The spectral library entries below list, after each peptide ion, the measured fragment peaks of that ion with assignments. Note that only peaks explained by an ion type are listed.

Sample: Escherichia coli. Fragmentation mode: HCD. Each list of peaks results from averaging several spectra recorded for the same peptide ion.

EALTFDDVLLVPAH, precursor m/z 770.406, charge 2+
'102.0548' '8' <a1>
'110.0711' '24' <imm. H>
'120.0807' '40' <imm. F>
'141.1022' '9' <int PA-CO>
'156.0767' '92' <y1>
'169.0974' '10' <int PA>
'173.0921' '34' <a2>
'183.0768' '14' <b2-H2O>
'185.1280' '6' <int AL>
'187.1440' '8' <int LT-CO>
'197.1280' '14' <int VP>
'199.1799' '6' <int LL-CO>
'201.0869' '55' <b2>
'215.1387' '17' <int LT>
'221.1284' '17' <int TF-CO>
'227.1142' '23' <y2>
'227.1760' '8' <int LL>
'249.1227' '7' <int TF>
'268.1654' '14' <int VPA>
'296.1614' '10' <b3-H2O>
'306.1594' '20' <y3-H2O>
'310.2138' '7' <int LVP>
'314.1726' '8' <b3>
'324.1663' '100' <y3>
'330.1290' '14' <int DDV>
'378.1284' '12' <int FDD>
'397.2086' '16' <b4-H2O>
'415.2193' '6' <b4>
'423.2366' '14' <y4>
'443.2132' '17' <int DDVL>
'477.1992' '5' <int FDDV>
'479.1757' '11' <int TFDD>
Match probability: 0.99

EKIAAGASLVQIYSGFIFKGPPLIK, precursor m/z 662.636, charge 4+
'185.1651' '28' <int LV-CO>
'201.1236' '14' <int SL>
'213.1600' '21' <int LV>
'214.1551' '30' <int QI-CO>
'228.1345' '30' <int VQ>
'240.1346' '18' <b2-H2O>
'242.1502' '17' <int QI>
'260.1973' '17' <y2>
'292.1296' '11' <int SGF>
'355.6959' '10' <b8-H2O++>
'552.3209' '10' <b6-H2O>
'567.3893' '26' <y5>
'608.8782' '18' <y11++>
'623.3529' '11' <b7-H2O>
'624.4112' '62' <y6>
'641.3659' '13' <b7>
'652.3939' '51' <y12++>
'710.3834' '53' <b8-H2O>
'728.3929' '48' <b8>
'733.9247' '100' <y13++>
'790.4669' '61' <y14++>
'823.4697' '36' <b9-H2O>
'834.4790' '13' <b24+++>
'841.4794' '56' <b9>
'845.4956' '23' <y15-H2O++>
'845.9861' '64' <y15-NH3++>
'854.4976' '43' <y15++>
'899.5732' '56' <y8>
'904.0311' '13' <y16++>
'904.5265' '19' <y16++ M+1>
'922.5336' '12' <b10-H2O>
'940.5512' '17' <b10>
'1012.6595' '30' <y9>
'1068.6094' '15' <b11>
'1216.7467' '22' <y11>
'1303.7802' '33' <y12>
'1466.8430' '29' <y13>
Match probability: 0.99

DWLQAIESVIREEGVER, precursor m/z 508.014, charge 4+
'159.0925' '6' <imm. W>
'159.1136' '7' <int SV-CO>
'175.1199' '20' <y1>
'187.1079' '3' <int SV>
'242.1509' '11' <int LQ>
'274.1199' '23' <a2>
'284.1040' '8' <b2-H2O>
'302.1149' '34' <b2>
'437.7244' '10' <y7++>
'460.2533' '10' <y4>
'494.2671' '34' <y8++>
'543.2581' '8' <b4>
'543.8010' '14' <y9++>
'586.3016' '4' <a5>
'587.3170' '78' <y10++>
'589.2959' '5' <y5>
'597.2711' '5' <b5-NH3>
'614.2960' '24' <b5>
'642.8336' '32' <y11-H2O++>
'651.8387' '100' <y11++>
'708.3840' '10' <y12++>
'718.3386' '7' <y6>
'734.8930' '4' <y13-H2O++>
'743.8994' '14' <y13++>
'857.4141' '6' <y7-NH3>
'970.5004' '6' <y8-NH3>
Match probability: 0.99

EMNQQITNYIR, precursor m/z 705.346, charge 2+
'101.0711' '27' <imm. Q>
'102.0550' '39' <a1>
'104.0529' '48' <imm. M>
'136.0756' '53' <imm. Y>
'158.0920' '19' <y1-NH3>
'175.1188' '98' <y1>
'233.0949' '39' <a2>
'243.0796' '27' <b2-H2O>
'261.0886' '13' <b2>
'288.2027' '20' <y2>
'357.1225' '33' <b3-H2O>
'374.1455' '13' <int MNQ>
'379.1618' '15' <int TNY>
'451.2660' '25' <y3>
'485.1787' '15' <b4-H2O>
'565.3088' '28' <y4>
'666.3564' '100' <y5>
'779.4398' '65' <y6>
'890.4670' '13' <y7-NH3>
'907.4972' '48' <y7>
'1018.5245' '13' <y8-NH3>
'1035.5649' '18' <y8>
'1149.5964' '16' <y9>
Match probability: 0.99

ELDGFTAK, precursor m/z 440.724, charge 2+
'74.0607' '6' <imm. T>
'84.0449' '19' <imm. E-H2O>
'84.0813' '24' <imm. K-NH3>
'86.0969' '100' <imm. L/I>
'88.0398' '13' <imm. D>
'102.0553' '18' <a1>
'120.0809' '33' <imm. F>
'129.1022' '31' <y1-H2O>
'130.0862' '13' <y1-NH3>
'145.0606' '4' <int DG-CO>
'147.1126' '31' <y1>
'173.0556' '4' <int DG>
'173.0918' '2' <int TA>
'177.1020' '3' <int GF-CO>
'200.1390' '5' <y2-H2O>
'201.1231' '6' <y2-NH3>
'205.0973' '3' <int GF>
'215.1387' '48' <a2>
'218.1497' '27' <y2>
'225.1229' '28' <b2-H2O>
'229.1175' '3' <int LD>
'243.1333' '4' <b2>
'288.1343' '3' <int GFT-H2O>
'306.1443' '4' <int GFT>
'319.1971' '32' <y3>
'319.6604' '3' <y6++>
'320.1241' '5' <int DGF>
'340.1499' '8' <b3-H2O>
'397.1709' '6' <b4-H2O>
'421.1714' '4' <int DGFT>
'466.2659' '9' <y4>
'523.2872' '28' <y5>
'620.3031' '7' <y6-H2O>
'638.3139' '48' <y6>
'751.3967' '2' <y7>
Match probability: 0.99